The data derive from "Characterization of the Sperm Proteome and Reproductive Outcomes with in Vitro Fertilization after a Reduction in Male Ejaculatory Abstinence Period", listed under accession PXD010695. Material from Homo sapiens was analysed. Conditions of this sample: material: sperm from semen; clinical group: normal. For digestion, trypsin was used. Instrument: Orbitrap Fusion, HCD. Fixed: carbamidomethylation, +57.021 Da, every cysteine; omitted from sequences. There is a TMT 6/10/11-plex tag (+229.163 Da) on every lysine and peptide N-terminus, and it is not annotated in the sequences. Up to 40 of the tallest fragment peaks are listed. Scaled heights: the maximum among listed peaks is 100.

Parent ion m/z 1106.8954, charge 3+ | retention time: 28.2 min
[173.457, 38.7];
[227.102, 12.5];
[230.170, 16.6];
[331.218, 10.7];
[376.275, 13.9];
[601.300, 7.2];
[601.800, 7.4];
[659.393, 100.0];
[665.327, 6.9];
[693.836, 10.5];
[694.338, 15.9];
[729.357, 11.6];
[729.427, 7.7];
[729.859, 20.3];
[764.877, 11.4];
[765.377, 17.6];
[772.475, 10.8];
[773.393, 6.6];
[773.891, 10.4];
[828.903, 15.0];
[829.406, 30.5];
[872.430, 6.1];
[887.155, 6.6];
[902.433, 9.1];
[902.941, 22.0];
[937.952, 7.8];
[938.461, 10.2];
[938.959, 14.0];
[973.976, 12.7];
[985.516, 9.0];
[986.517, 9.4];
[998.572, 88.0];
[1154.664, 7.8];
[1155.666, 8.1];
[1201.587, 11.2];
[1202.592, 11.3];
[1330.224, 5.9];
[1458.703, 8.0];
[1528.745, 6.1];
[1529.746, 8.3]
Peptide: TPHCFLTDQGAAQFAAAM(+15.99)GVPEIPGEK as its M+1 isotope (80%); else TPHCFLTDQGAAQ(+0.98)FAAAM(+15.99)GVPEIPGEK (5%)
Species: Homo sapiens; Measured neutral mass: 3317.664 Da (M+1 peak)
Annotation (first sequence): 376.275 is y1+; 659.393 is y4+; 772.475 is y5+; 998.572 is y7+; 1154.664 is y9+; 331.218 is b1+; 872.430 is b5+; 985.516 is b6+; 1201.587 is b8+; 601.300 is b8++; 665.327 is b9++; 693.836 is b10++; 729.357 is b11++; 1528.745 is b12+; 764.877 is b12++; 828.903 is b13++; 902.433 is b14++; 937.952 is b15++; 986.517 is y18-NH3++; 227.102 is int PE; 230.170 is whole tag; 601.800 is b8++ isotope; 694.338 is b10++ isotope; 729.859 is b11++ isotope; 765.377 is b12++ isotope; 829.406 is b13++ isotope; 902.941 is b14++ isotope; 938.461 is b15++ isotope; 938.959 is b15++ 2nd isotope; 1155.666 is y9+ isotope; 1202.592 is b8+ isotope; 1529.746 is b12+ isotope